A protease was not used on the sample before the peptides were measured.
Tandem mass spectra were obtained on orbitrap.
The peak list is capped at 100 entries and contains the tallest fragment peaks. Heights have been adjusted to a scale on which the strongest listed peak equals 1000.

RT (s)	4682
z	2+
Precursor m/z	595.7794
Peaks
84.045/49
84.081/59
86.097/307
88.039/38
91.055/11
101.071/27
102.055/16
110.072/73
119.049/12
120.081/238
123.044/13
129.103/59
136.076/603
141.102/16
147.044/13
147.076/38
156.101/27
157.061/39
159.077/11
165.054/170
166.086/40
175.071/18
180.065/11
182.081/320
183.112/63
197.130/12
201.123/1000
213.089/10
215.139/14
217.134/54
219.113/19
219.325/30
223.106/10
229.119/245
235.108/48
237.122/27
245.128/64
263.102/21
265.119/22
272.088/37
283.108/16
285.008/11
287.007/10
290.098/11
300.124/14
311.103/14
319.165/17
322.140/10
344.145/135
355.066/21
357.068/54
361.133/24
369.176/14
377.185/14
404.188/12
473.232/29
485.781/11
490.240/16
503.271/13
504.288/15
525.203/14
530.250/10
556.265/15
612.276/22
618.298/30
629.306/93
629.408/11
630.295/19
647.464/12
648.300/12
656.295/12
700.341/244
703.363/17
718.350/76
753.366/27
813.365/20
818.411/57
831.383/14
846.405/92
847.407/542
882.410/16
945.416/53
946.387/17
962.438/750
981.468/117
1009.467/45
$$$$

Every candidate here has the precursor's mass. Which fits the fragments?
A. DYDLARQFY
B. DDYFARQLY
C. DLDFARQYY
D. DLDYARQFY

DLDFARQYY, candidate C.

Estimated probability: 99%
What each peak is: {"84.045": "immonium Q-NH3", "86.097": "immonium L/I", "88.039": "a(1)", "101.071": "immonium Q", "120.081": "immonium F", "136.076": "immonium Y", "182.081": "y(1)", "201.123": "a(2)", "219.113": "int(FA)", "229.119": "b(2)", "235.108": "int(DF-CO)", "263.102": "int(DF)", "344.145": "b(3)", "490.240": "int(DFAR)", "503.271": "int(FARQ)", "612.276": "y(4)-NH3", "629.306": "y(4)", "700.341": "y(5)", "718.350": "b(6)", "818.411": "a(7)", "846.405": "b(7)", "847.407": "y(6)", "945.416": "y(7)-NH3", "962.438": "y(7)", "1009.467": "b(8)"}